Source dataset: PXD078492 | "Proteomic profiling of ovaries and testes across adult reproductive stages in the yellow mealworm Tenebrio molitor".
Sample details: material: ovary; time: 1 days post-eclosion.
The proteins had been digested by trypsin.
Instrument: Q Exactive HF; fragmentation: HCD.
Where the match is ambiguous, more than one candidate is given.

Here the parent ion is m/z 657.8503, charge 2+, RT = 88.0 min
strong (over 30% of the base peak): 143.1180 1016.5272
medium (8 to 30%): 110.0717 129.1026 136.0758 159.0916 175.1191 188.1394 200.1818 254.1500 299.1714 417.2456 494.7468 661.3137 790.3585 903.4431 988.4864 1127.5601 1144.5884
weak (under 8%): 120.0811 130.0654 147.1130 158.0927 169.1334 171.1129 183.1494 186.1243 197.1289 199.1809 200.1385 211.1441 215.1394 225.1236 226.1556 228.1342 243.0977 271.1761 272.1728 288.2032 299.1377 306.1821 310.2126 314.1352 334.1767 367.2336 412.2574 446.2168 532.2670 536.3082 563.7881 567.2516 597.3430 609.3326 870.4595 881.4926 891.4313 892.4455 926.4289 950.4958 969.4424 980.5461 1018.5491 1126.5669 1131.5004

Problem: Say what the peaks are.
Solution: a1 143.1180, y8 1016.5272, y7 903.4431, b2 299.1714, y1 175.1191, y6 790.3585, y9-NH3 1127.5601, y3 417.2456, y9 1144.5884, y5 661.3137, b3 412.2574, a2 271.1761, b1 171.1129, y9-H2O 1126.5669, y9-H2O++ 563.7881, y1-NH3 158.0927

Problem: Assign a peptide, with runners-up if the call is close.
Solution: (+57.02)-IQLLEEDLER (prob. 85%)

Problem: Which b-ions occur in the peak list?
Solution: b1, b2 and b3.

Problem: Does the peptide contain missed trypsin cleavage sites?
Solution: Missed cleavages: none.

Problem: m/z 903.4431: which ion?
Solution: The identity of the m/z 903.4431 peak is y7: the last 7 residues (LEEDLER), charge 1+.

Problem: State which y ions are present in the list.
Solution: y1, y3, y5, y6, y7, y8 and y9.